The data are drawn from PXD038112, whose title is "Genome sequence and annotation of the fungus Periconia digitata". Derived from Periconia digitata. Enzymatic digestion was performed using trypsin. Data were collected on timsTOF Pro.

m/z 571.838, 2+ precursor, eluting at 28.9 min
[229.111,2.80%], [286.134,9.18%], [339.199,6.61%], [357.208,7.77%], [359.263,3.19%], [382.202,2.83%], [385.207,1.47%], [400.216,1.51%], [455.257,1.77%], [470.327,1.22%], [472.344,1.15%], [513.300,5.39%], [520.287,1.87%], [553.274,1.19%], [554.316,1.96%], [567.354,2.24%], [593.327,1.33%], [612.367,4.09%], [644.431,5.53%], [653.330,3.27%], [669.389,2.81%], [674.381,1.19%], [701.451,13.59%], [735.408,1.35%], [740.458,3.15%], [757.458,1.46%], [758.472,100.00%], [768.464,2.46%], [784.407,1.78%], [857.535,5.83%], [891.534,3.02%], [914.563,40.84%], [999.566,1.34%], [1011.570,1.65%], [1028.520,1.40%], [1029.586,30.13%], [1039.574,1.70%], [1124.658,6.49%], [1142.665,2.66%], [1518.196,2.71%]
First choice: LDGVGGATLLVK (0.99)
Modified residues: none
Monoisotopic mass: 1141.6707 Da
Matched intensity: 79%
Bonds covered: 8 of 11
Neutral mass: 1141.661 Da
Marked peaks: [(286.134, "b3"), (357.208, "a4"), (359.263, "y3"), (385.207, "b4"), (472.344, "y4"), (644.431, "y6"), (653.330, "b8-H2O"), (701.451, "y7"), (740.458, "y8-H2O"), (758.472, "y8"), (784.407, "b9"), (857.535, "y9"), (914.563, "y10"), (1011.570, "y11-H2O"), (1029.586, "y11"), (1142.665, "precursor")]